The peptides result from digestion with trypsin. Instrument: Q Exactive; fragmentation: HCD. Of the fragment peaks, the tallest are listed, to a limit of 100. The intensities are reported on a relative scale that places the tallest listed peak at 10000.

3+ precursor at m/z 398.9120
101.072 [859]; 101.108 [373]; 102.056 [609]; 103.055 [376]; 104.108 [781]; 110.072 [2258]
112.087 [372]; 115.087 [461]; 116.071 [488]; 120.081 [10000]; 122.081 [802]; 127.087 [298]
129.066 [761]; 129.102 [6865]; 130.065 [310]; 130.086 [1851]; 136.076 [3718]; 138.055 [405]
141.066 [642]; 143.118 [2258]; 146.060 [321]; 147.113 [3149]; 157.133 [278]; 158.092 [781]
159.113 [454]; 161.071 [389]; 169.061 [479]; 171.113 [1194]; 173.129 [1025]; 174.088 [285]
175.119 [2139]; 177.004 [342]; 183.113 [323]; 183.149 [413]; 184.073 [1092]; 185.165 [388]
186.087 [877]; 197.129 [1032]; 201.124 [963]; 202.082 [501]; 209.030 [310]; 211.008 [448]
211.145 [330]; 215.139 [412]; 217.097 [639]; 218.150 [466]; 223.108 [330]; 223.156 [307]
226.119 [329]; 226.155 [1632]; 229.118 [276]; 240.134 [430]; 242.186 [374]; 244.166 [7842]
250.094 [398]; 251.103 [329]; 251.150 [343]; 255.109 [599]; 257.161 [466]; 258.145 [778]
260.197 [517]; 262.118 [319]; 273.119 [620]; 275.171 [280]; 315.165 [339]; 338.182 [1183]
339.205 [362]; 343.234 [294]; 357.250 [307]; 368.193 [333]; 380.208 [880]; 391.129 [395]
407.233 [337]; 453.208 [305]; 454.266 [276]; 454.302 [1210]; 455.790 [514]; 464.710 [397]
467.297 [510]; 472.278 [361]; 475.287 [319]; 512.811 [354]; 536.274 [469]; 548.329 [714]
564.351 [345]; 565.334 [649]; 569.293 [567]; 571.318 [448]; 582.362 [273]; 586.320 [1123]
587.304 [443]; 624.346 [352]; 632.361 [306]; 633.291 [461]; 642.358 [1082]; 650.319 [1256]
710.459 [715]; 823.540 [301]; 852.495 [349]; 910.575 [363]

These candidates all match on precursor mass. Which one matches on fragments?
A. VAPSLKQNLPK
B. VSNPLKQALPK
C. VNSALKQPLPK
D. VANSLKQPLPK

VANSLKQPLPK, option D. Matched b and y fragment ions: 6 for A, 4 for B, 8 for C and 12 for D.

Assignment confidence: secure
Peak labels: Imm-Q = 101.072, Imm-K = 101.108, y1-H2O = 129.102, y1-NH3 = 130.086, a2 = 143.118, y1 = 147.113, b2 = 171.113, y2-H2O = 226.155, y2 = 244.166, int ANS-H2O = 255.109, a3 = 257.161, int ANS = 273.119, int NSL = 315.165, int QPL = 339.205, y3 = 357.250, y4 = 454.302, y8^2+ = 455.790, int LKQP = 467.297, y9^2+ = 512.811, y10^2+ = 548.329, y5-NH3 = 565.334, y5 = 582.362, y6 = 710.459, y7 = 823.540, y8 = 910.575